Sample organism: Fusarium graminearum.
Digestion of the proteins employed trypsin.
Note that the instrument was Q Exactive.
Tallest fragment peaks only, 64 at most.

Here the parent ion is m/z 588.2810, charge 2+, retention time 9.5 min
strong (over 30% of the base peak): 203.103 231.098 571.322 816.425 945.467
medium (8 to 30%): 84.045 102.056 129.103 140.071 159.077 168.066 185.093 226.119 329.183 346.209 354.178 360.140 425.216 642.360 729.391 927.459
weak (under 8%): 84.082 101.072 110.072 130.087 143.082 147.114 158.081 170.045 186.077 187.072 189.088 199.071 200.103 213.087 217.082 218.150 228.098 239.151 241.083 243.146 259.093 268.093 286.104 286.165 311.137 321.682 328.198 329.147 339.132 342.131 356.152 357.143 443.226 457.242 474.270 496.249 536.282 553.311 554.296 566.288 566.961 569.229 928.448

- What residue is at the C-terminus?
  It is lysine (K).

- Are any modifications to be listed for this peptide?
  Nope.

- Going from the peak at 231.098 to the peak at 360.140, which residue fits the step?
  The gap equals 129.042 and corresponds to glutamate (E), which has a residue mass of 129.043.

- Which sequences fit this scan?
  1. TEESSAPQQAK - 99%

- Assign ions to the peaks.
  147.114 y1, 218.150 y2, 346.209 y3, 474.270 y4, 571.322 y5, 286.165 y5 2+, 642.360 y6, 321.682 y6 2+, 729.391 y7, 816.425 y8, 945.467 y9, 231.098 b2, 360.140 b3, 129.103 y1-H2O, 130.087 y1-NH3, 328.198 y3-H2O, 329.183 y3-NH3, 457.242 y4-NH3, 554.296 y5-NH3, 927.459 y9-H2O, 928.448 y9-NH3, 213.087 b2-H2O, 342.131 b3-H2O, 203.103 a2, 159.077 int(SA), 189.088 int(ES-CO), 199.071 int(ES-H2O), 200.103 int(QA), 217.082 int(ES), 226.119 int(PQ), 241.083 int(EE-H2O), 259.093 int(EE), 354.178 int(PQQ), 425.216 int(APQQ), 84.045 imm. E-H2O, 84.082 imm. K-NH3, 101.072 imm. Q, 102.056 imm. E

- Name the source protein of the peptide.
  Signal recognition particle subunit SRP68 (FUG_LOCUS356130, A0A4E9E0A7, Gibberella zeae), residues 645 to 655.

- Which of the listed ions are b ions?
  b2 and b3.

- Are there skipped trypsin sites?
  None.